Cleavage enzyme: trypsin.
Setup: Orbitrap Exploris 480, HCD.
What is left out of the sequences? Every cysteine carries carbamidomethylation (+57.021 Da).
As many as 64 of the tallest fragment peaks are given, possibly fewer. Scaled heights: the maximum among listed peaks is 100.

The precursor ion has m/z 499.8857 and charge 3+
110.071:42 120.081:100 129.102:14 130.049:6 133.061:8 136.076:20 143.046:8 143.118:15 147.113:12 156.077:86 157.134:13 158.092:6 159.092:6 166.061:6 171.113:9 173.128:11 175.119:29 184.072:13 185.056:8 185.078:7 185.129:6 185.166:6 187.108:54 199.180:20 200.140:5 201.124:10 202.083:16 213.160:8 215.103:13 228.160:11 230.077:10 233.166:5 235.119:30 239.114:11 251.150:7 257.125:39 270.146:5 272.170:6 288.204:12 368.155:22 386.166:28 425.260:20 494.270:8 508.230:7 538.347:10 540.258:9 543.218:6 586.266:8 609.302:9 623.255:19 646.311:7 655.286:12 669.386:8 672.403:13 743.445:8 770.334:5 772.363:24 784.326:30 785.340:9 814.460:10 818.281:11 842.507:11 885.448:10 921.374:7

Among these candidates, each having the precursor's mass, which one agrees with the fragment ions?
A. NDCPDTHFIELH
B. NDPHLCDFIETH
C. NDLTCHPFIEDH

Chosen: B (NDPHLCDFIETH). Matched fragment ions of the b and y series: 2 for A, 6 for B and 2 for C.

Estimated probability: 0.99
Assigned peaks:
y1 156.077
y2 257.125
y3 386.166
y7 921.374
y9^2 586.266
b2 230.077
y2-H2O 239.114
y3-H2O 368.155
a2 202.083
int PHLC 508.230
int PHLCDF 770.334
immonium H 110.071
immonium F 120.081